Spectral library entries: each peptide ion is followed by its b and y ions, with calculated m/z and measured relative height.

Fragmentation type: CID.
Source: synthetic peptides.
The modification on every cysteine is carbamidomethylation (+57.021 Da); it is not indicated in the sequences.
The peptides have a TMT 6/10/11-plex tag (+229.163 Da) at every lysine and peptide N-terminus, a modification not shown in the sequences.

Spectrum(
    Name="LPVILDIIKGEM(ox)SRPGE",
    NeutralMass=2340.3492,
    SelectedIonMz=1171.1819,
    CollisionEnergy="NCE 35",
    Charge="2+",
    ions={343.254: (12.5, "b1"), 652.460: (25.0, "b4"), 692.303: (25.0, "y6"), 765.544: (12.5, "b5"), 821.346: (12.5, "y7"), 878.367: (25.0, "y8"), 880.570: (100.0, "b6"), 899.052: (12.5, "b12²⁺"), 993.655: (25.0, "b7"), 1000.058: (87.5, "y16²⁺"), 1020.618: (62.5, "b14²⁺"), 1069.145: (25.0, "b15²⁺"), 1097.655: (87.5, "b16²⁺"), 1106.739: (62.5, "b8"), 1461.793: (50.0, "y11"), 1463.997: (37.5, "b9"), 1999.109: (37.5, "y16")}
)

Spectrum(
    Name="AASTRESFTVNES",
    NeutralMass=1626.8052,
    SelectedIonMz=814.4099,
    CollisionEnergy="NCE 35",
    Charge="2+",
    ions={301.207: (5.0, "b1"), 349.135: (1.0, "y3"), 372.244: (3.0, "b2"), 423.238: (3.0, "b6²⁺"), 459.276: (3.0, "b3"), 466.754: (2.0, "b7²⁺"), 540.288: (3.0, "b8²⁺"), 549.251: (2.0, "y5"), 560.324: (3.0, "b4"), 585.275: (1.0, "y10²⁺"), 590.812: (13.0, "b9²⁺"), 640.346: (17.0, "b10²⁺"), 696.320: (3.0, "y6"), 697.367: (52.0, "b11²⁺"), 716.425: (5.0, "b5"), 761.889: (100.0, "b12²⁺"), 783.352: (31.0, "y7"), 845.468: (3.0, "b6"), 932.500: (2.0, "b7"), 1068.496: (2.0, "y9"), 1079.568: (5.0, "b8"), 1169.543: (2.0, "y10"), 1180.616: (4.0, "b9"), 1256.575: (5.0, "y11"), 1279.684: (8.0, "b10"), 1327.612: (7.0, "y12"), 1393.727: (2.0, "b11")}
)

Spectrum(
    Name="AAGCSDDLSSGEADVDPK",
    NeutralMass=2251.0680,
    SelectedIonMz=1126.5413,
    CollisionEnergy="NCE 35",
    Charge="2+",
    ions={376.276: (4.0, "y1"), 473.328: (100.0, "y2"), 588.355: (4.0, "y3"), 589.297: (1.0, "b4"), 687.424: (9.0, "y4"), 791.356: (10.0, "b6"), 802.451: (3.0, "y5"), 873.488: (4.0, "y6"), 906.382: (18.0, "b7"), 1019.467: (7.0, "b8"), 1059.552: (3.0, "y8"), 1106.499: (3.0, "b9"), 1193.531: (1.0, "b10"), 1346.700: (7.0, "y11"), 1379.595: (3.0, "b12"), 1450.632: (2.0, "b13"), 1461.727: (5.0, "y12"), 1565.659: (13.0, "b14"), 1664.727: (3.0, "b15"), 1779.754: (83.0, "b16")}
)

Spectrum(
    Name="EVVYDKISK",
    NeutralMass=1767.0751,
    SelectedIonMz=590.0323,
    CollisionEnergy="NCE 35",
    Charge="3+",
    ions={359.213: (8.0, "b1"), 376.276: (4.0, "y1"), 458.281: (7.0, "b2"), 463.308: (9.0, "y2"), 467.328: (100.0, "y4²⁺"), 524.842: (4.0, "y5²⁺"), 557.350: (20.0, "b3"), 576.392: (6.0, "y3"), 596.853: (5.0, "b6²⁺"), 606.374: (8.0, "y6²⁺"), 653.395: (8.0, "b7²⁺"), 655.908: (13.0, "y7²⁺"), 696.911: (4.0, "b8²⁺"), 705.442: (23.0, "y8²⁺"), 720.413: (4.0, "b4"), 835.440: (37.0, "b5"), 933.650: (2.0, "y4"), 1048.677: (1.0, "y5")}
)

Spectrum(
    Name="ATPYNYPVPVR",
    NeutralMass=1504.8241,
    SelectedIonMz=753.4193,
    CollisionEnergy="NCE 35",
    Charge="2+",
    ions={301.207: (28.0, "b1"), 371.240: (13.0, "y3"), 402.255: (38.0, "b2"), 470.309: (5.0, "y4"), 504.269: (1.0, "y8²⁺"), 552.795: (1.0, "y9²⁺"), 567.361: (22.0, "y5"), 603.319: (4.0, "y10²⁺"), 662.371: (7.0, "b4"), 730.425: (21.0, "y6"), 776.414: (23.0, "b5"), 844.468: (10.0, "y7"), 939.477: (32.0, "b6"), 1007.531: (5.0, "y8"), 1036.530: (4.0, "b7"), 1104.584: (100.0, "y9"), 1135.599: (43.0, "b8"), 1205.631: (38.0, "y10"), 1232.651: (1.0, "b9"), 1331.720: (13.0, "b10")}
)

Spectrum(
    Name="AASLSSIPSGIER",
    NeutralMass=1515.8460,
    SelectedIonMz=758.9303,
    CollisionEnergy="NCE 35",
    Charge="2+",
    ions={301.207: (29.0, "b1"), 304.162: (2.0, "y2"), 372.244: (31.0, "b2"), 417.246: (1.0, "y3"), 429.738: (3.0, "y8²⁺"), 459.276: (42.0, "b3"), 473.254: (2.0, "y9²⁺"), 474.267: (6.0, "y4"), 561.299: (5.0, "y5"), 572.361: (38.0, "b4"), 573.312: (5.0, "y11²⁺"), 658.352: (100.0, "y6"), 659.393: (50.0, "b5"), 746.425: (40.0, "b6"), 771.436: (17.0, "y7"), 858.468: (36.0, "y8"), 859.509: (83.0, "b7"), 945.500: (71.0, "y9"), 956.561: (2.0, "b8"), 1043.593: (6.0, "b9"), 1058.584: (32.0, "y10"), 1100.615: (6.0, "b10"), 1145.616: (46.0, "y11"), 1213.699: (8.0, "b11"), 1216.653: (49.0, "y12"), 1342.742: (30.0, "b12")}
)

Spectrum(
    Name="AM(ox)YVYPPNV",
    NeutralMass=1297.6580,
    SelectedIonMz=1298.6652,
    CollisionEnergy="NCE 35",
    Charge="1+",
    ions={426.235: (4.0, "y4"), 448.243: (2.0, "b2"), 589.298: (1.0, "y5"), 611.306: (8.0, "b3"), 710.374: (31.0, "b4"), 873.438: (100.0, "b5"), 970.491: (4.0, "b6"), 1181.586: (7.0, "b8")}
)

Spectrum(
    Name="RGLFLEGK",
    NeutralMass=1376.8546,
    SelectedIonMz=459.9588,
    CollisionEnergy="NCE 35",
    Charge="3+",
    ions={188.642: (3.8, "y1²⁺"), 217.152: (3.8, "y2²⁺"), 222.150: (3.8, "b2²⁺"), 278.692: (5.7, "b3²⁺"), 338.216: (28.3, "y4²⁺"), 352.226: (24.5, "b4²⁺"), 376.276: (34.0, "y1"), 386.271: (5.7, "b1"), 408.768: (41.5, "b5²⁺"), 411.750: (11.3, "y5²⁺"), 433.297: (100.0, "y2"), 443.293: (24.5, "b2"), 473.290: (60.4, "b6²⁺"), 501.800: (7.6, "b7²⁺"), 556.377: (7.6, "b3"), 562.340: (64.2, "y3"), 675.424: (18.9, "y4"), 703.445: (13.2, "b4"), 816.529: (3.8, "b5"), 822.492: (1.9, "y5"), 945.572: (1.9, "b6")}
)

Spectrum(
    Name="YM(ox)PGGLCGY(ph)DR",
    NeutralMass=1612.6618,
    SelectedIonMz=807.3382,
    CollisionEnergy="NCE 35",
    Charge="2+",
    ions={393.234: (44.0, "b1"), 432.160: (4.0, "y6²⁺"), 460.670: (3.0, "y7²⁺"), 489.181: (29.0, "y8²⁺"), 533.176: (2.0, "y3"), 540.269: (60.0, "b2"), 590.197: (10.0, "y4"), 611.225: (6.0, "y10²⁺"), 637.322: (5.0, "b3"), 694.343: (11.0, "b4"), 750.228: (30.0, "y5"), 751.365: (18.0, "b5"), 863.312: (9.0, "y6"), 864.449: (16.0, "b6"), 920.333: (15.0, "y7"), 977.355: (18.0, "y8"), 1024.479: (11.0, "b7"), 1074.407: (100.0, "y9"), 1081.501: (4.0, "b8"), 1221.443: (9.0, "y10"), 1324.531: (3.0, "b9"), 1439.557: (28.0, "b10")}
)

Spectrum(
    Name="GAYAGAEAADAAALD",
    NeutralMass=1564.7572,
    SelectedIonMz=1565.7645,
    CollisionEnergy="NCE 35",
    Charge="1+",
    ions={521.292: (9.0, "b3"), 592.329: (9.0, "b4"), 649.351: (9.0, "b5"), 720.388: (14.0, "b6"), 849.430: (33.0, "b7"), 920.468: (25.0, "b8"), 991.505: (22.0, "b9"), 1106.532: (100.0, "b10"), 1177.569: (42.0, "b11"), 1248.606: (59.0, "b12"), 1319.643: (78.0, "b13"), 1432.727: (60.0, "b14")}
)